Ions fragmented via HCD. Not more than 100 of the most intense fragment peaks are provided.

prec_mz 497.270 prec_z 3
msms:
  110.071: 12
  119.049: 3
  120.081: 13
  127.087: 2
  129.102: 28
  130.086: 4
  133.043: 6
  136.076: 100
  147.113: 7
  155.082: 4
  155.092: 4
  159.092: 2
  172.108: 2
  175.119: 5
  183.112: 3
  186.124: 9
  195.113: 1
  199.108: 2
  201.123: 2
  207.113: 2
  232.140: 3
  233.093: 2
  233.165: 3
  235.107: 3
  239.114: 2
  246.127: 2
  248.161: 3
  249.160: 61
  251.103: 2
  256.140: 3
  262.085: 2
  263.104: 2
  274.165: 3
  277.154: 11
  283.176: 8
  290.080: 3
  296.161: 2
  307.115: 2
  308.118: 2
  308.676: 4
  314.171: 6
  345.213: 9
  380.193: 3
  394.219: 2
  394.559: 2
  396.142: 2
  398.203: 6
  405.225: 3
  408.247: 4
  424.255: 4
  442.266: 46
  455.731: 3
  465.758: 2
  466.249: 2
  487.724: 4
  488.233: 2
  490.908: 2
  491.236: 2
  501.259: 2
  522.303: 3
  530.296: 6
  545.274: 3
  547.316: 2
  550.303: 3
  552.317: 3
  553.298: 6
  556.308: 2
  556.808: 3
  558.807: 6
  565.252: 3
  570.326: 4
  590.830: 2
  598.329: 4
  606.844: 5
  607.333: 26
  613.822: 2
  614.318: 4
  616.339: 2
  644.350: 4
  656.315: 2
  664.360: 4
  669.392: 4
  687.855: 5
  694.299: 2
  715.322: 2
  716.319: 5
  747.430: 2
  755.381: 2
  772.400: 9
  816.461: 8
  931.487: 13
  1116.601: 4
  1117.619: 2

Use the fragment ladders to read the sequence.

Precursor record: m/z 497.270 | charge 3+ | neutral mass 1488.788 Da.

y-ion ladder, read starting at the C-terminus, from H2O plus a proton (19.018):
y1 147.113: +128.095 = K
y2 248.161: +101.048 = T
y3 345.213: +97.052 = P
y4 442.266: +97.053 = P
y5 570.326: +128.060 = Q
y6 669.392: +99.066 = V
y7 816.461: +147.069 = F
y8 931.487: +115.026 = D
y10 1116.601: +185.114 = a gap consistent with G + K
Spacing between the final y ion and MH+: 373.19 = an unassigned stretch

Sequence with mass gaps: <gap 373.19><gap 185.114>DFVQPPTK.

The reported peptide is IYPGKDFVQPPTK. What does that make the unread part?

Gap 373.19 -> IYP (373.200)
Gap 185.114 -> GK (185.116)
The whole peptide comes to 1488.798 Da, against 1488.788 measured.

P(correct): 90%
Interpreted peaks: 120.081 immonium F, 127.087 PG-CO internal, 129.102 y1-H2O, 130.086 y1-NH3, 136.076 immonium Y, 147.113 y1, 155.082 PG internal, 186.124 GK internal, 195.113 PP internal, 199.108 PT internal, 235.107 DF-CO internal, 248.161 y2, 249.160 a2, 263.104 DF internal, 277.154 b2, 283.176 PGK internal, 296.161 PPT internal, 345.213 y3, 398.203 PGKD internal, 405.225 y11^3, 424.255 y4-H2O, 442.266 y4, 466.249 y8^2, 530.296 y9^2, 545.274 PGKDF internal, 552.317 y5-H2O, 553.298 y5-NH3, 558.807 y10^2, 570.326 y5, 598.329 y11-H2O^2, 607.333 y11^2, 669.392 y6, 816.461 y7, 931.487 y8, 1116.601 y10